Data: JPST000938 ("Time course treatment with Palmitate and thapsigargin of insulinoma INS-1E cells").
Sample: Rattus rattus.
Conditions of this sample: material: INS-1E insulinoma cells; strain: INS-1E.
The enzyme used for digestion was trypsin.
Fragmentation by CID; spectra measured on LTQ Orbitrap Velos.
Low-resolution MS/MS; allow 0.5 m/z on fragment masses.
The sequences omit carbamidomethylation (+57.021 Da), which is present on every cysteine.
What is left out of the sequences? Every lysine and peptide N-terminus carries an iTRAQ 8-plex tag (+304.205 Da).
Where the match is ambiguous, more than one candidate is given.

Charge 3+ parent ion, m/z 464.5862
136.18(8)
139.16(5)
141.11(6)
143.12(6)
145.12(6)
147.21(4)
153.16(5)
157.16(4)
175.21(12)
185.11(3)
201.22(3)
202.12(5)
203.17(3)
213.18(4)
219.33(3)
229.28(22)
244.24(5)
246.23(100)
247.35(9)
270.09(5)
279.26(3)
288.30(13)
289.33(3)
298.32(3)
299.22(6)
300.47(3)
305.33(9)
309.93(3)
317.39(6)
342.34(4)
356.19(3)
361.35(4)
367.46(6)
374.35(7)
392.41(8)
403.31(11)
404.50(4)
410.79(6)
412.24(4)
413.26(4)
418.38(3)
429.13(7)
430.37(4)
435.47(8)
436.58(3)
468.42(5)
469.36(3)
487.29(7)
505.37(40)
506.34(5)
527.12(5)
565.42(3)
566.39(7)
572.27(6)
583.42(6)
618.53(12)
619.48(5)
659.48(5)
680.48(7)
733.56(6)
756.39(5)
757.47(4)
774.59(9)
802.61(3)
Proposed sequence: SILDSNPDAR - 99%
Modified residues: only the fixed ones
Chemical formula: C51[13C]7H98N17[15N]O21
Calculated mass: 1390.7359 Da
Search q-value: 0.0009
Protein match: MTOR-associated protein MEAK7 (Meak7, A0ABK0LQB5)
Location: 496-505
Neutral mass: 1390.737 Da
Peaks accounted for: y(1) +R 175.21; y(2) +A 246.23; y(3) +D 361.35; y(5) +NP 572.27; y(6) +S 659.48; y(7) +D 774.59; b(1) +S 392.41; b(2) +I 505.37; b(3) +L 618.53; b(4) +D 733.56; y(1)-H2O 157.16; y(2)-NH3 229.28; b(2) 13C 506.34; b(3) 13C 619.48